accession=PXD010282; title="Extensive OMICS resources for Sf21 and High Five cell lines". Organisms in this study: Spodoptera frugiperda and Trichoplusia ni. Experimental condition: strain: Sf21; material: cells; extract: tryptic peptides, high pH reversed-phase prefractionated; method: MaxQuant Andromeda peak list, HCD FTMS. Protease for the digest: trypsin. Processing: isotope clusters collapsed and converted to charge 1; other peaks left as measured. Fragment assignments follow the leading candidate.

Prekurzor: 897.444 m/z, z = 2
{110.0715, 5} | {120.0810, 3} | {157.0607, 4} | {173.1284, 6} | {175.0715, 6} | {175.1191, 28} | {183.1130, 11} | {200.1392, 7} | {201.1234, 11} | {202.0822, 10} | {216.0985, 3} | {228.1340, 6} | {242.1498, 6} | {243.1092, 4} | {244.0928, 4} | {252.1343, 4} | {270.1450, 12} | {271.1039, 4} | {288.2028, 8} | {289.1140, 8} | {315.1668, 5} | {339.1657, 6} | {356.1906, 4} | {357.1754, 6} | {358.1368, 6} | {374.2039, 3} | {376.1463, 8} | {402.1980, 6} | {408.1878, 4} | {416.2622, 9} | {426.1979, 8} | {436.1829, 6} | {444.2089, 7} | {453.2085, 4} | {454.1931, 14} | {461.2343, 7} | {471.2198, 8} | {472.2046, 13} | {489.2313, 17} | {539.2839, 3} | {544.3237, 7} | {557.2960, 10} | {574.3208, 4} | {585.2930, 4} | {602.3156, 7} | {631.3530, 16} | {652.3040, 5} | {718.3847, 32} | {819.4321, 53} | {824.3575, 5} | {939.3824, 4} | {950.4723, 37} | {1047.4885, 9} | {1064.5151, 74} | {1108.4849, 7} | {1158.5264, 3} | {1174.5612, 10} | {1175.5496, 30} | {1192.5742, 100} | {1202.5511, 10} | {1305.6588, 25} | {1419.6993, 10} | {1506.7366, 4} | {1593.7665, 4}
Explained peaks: 1192.5742: y10; 1064.5151: y9; 819.4321: y7; 950.4723: y8; 718.3847: y6; 1175.5496: y10-NH3; 175.1191: y1; 1305.6588: y11; 489.2313: b5; 631.3530: y5; 472.2046: b5-NH3; 270.1450: b3-H2O; 183.1130: b2-H2O; 201.1234: b2; 1174.5612: y10-H2O; 202.0822: internal SN; 1419.6993: y12; 1047.4885: y9-NH3; 416.2622: y3; 289.1140: internal SSN; 288.2028: y2; 376.1463: internal SSSN; 471.2198: b5-H2O; 544.3237: y4; 200.1392: internal NI-CO; 602.3156: b6; 461.2343: a5; 357.1754: b4-H2O; 402.1980: internal SSNI; 228.1340: internal NI; 175.0715: internal SS; 242.1498: internal IQ; 173.1284: a2; 315.1668: internal SNI; 271.1039: internal SSN-H2O; 157.0607: internal SS-H2O; 1506.7366: y13; 585.2930: b6-NH3; 574.3208: a6; 243.1092: internal QN; 1593.7665: y14; 356.1906: internal NIQ; 216.0985: internal SQ
Hits:
- LSSSNIQNMTSSQQIR [near certain, 99%]
PTMs: none
Molecular formula: C71H124N24O28S
Share of listed intensity explained: 84%
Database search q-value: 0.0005
Organism: Spodoptera frugiperda
Residues the ladder does not order: L1-S2